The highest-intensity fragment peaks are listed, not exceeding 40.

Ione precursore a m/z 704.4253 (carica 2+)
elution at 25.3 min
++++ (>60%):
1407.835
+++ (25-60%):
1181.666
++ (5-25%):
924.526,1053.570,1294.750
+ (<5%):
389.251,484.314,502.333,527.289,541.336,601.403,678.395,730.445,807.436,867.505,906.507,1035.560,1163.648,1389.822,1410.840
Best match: LLKEGHEVILTR, 0.99
Molecular formula: C63H110N18O18
Matched intensity: 97%
Bonds covered: 9 of 11
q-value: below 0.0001
From protein: Response regulator (D1632_14230, A0A3M7LB39)
Protein positions: 20-31
Protein's organism: Chryseobacterium nematophagum
Precursor neutral mass: 1406.836 Da
Residues whose order the peaks leave open: L10-R12
Annotation:
1407.835 parent
1181.666 y10
924.526 y8
1053.570 y9
1294.750 y11
867.505 y7
730.445 y6
601.403 y5
484.314 b4
502.333 y4
906.507 b8
541.336 b5
1163.648 y10-H2O
389.251 y3
1035.560 y9-H2O
807.436 b7
527.289 y9²⁺
678.395 b6

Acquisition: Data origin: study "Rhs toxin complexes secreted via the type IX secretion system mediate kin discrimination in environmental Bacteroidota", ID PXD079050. The sample material stems from Chryseobacterium nematophagum. Experimental condition: material: culture supernatant (secreted proteins); time: overnight culture; extract: TCA precipitation. enzyme=trypsin. The mass spectrometer used for acquisition was timsTOF HT.